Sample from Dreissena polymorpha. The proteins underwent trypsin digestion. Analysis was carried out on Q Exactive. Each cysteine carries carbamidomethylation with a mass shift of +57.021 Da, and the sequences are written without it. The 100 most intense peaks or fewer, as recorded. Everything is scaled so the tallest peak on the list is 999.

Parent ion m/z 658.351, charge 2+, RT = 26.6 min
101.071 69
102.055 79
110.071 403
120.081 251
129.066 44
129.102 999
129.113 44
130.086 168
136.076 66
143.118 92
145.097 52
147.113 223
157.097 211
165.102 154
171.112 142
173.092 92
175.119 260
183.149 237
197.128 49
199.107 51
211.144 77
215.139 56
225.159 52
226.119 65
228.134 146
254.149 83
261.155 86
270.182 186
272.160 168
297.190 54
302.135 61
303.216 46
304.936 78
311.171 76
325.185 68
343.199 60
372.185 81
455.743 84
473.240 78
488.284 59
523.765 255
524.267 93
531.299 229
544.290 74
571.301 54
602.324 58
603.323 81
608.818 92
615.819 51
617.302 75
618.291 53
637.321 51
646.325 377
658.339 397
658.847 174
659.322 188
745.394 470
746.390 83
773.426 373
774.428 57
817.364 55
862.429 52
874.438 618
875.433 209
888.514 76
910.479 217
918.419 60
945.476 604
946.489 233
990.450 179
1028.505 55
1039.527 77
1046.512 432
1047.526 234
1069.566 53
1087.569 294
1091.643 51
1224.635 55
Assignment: VGLTAEVDNNRK
Match confidence: high
Matched intensity: 51%
Ion assignments: Imm-E 102.055, a2 129.102, Imm-R 129.113, y1-NH3 130.086, internal-GL-CO 143.118, internal-TA-CO 145.097, y1 147.113, b2 157.097, internal-GL 171.112, internal-TA 173.092, internal-LT-H2O 197.128, internal-LT 215.139, internal-GLT-H2O 254.149, b3 270.182, internal-GLT 272.160, internal-TAE 302.135, y2 303.216, internal-GLTA 343.199, y8^2+ 473.240, y9^2+ 523.765, y9^2+ isotope 524.267, y4 531.299, y11^2+ 608.818, y5 646.325, y6 745.394, y6 isotope 746.390, y7 874.438, y8 945.476, y9-H2O 1028.505, y9 1046.512